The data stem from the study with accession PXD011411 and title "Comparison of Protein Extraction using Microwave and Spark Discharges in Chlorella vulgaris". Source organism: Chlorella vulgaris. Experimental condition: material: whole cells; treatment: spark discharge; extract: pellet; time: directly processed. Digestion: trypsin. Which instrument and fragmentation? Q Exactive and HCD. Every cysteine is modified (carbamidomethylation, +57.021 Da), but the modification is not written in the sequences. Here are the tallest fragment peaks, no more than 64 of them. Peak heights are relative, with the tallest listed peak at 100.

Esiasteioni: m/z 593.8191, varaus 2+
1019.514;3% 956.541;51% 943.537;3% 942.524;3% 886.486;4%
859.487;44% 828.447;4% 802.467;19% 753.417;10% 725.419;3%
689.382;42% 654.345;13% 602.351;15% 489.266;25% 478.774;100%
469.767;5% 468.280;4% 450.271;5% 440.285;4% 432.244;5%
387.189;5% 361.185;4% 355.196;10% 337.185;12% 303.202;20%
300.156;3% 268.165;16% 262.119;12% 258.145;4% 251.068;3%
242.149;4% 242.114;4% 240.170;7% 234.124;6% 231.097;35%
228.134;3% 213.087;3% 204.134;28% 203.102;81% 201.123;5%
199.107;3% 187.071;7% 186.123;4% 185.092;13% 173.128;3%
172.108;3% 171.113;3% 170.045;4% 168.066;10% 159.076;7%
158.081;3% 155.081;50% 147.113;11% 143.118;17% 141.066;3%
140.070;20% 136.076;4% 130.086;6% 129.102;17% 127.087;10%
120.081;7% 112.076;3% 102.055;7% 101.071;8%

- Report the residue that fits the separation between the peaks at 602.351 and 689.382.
  Spacing 87.031 -> serine (S), residue mass 87.032.

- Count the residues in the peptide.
  It has 12 residues.

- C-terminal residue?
  Lysine, K.

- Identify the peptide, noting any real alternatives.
  1. TEPGLSLGEVGK: high, 99%

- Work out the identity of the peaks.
  m/z 102.055: imm. E
m/z 127.087: internal PG-CO
m/z 129.102: y1-H2O
m/z 130.086: y1-NH3
m/z 143.118: internal GL-CO
m/z 147.113: y1
m/z 155.081: internal PG
m/z 159.076: internal GE-CO
m/z 171.113: internal GL
m/z 173.128: internal LS-CO
m/z 186.123: y2-H2O
m/z 187.071: internal GE
m/z 201.123: internal LS
m/z 203.102: a2
m/z 204.134: y2
m/z 213.087: b2-H2O
m/z 231.097: b2
m/z 258.145: internal GLS
m/z 268.165: internal PGL
m/z 300.156: a3
m/z 303.202: y3
m/z 355.196: internal PGLS
m/z 387.189: internal SLGE
m/z 432.244: y4
m/z 468.280: internal PGLSL
m/z 469.767: y10-H2O²⁺
m/z 478.774: y10²⁺
m/z 489.266: y5
m/z 602.351: y6
m/z 689.382: y7
m/z 802.467: y8
m/z 859.487: y9
m/z 956.541: y10

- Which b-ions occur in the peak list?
  b2.

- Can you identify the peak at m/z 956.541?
  The ion y10 accounts for m/z 956.541: the last 10 residues (PGLSLGEVGK), charge 1+.

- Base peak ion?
  m/z 478.774 = y10²⁺; the last 10 residues (PGLSLGEVGK), charge 2+.

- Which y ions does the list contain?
  y1, y2, y3, y4, y5, y6, y7, y8, y9 and y10.